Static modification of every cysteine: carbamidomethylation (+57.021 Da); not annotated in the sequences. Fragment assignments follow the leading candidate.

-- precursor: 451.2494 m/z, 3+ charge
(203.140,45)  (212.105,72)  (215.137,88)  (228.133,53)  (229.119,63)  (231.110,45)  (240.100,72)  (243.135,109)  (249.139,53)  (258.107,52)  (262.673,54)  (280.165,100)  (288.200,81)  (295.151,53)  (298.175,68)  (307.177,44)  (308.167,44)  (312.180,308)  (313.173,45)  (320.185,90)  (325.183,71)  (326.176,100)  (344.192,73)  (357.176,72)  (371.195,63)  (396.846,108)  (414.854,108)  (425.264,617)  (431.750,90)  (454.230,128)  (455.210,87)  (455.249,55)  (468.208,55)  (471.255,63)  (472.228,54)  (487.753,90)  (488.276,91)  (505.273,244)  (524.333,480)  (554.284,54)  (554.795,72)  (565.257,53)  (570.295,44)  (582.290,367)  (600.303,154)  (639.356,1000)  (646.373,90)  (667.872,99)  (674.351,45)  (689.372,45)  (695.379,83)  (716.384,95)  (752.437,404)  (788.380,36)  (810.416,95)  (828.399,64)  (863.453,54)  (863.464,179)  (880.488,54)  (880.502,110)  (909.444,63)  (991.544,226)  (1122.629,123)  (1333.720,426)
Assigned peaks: 312.180 y2, 425.264 y3, 524.333 y4, 262.673 y4²⁺, 639.356 y5, 320.185 y5²⁺, 752.437 y6, 880.502 y7, 505.273 y8²⁺, 1122.629 y9, 600.303 b5, 828.399 b7, 295.151 y2-NH3, 863.464 y7-NH3, 431.750 y7-H2O²⁺, 991.544 y8-H2O, 212.105 b2-H2O, 325.183 b3-H2O, 326.176 b3-NH3, 454.230 b4-H2O, 455.210 b4-NH3, 582.290 b5-H2O, 695.379 b6-H2O, 229.119 ID internal, 240.100 EQ-H2O internal, 243.135 LE internal, 258.107 EQ internal, 357.176 QID internal, 371.195 LEQ internal
Best hit: QTLEQIDVIHR (confidence 0.99)
Modifications: none
Molecular formula: C58H98N18O19
Theoretical neutral mass: 1350.7256 Da
Intensity explained: 67%
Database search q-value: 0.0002

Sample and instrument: Species sampled: Oncorhynchus mykiss. Experimental condition: material: posterior intestinal mucosa; treatment: Yersinia ruckeri biotype 2 (A7959-11) bath exposure; time: 3 days post exposure; extract: FASP tryptic digest. The proteins underwent trypsin digestion. The peptides were measured on TripleTOF 5600.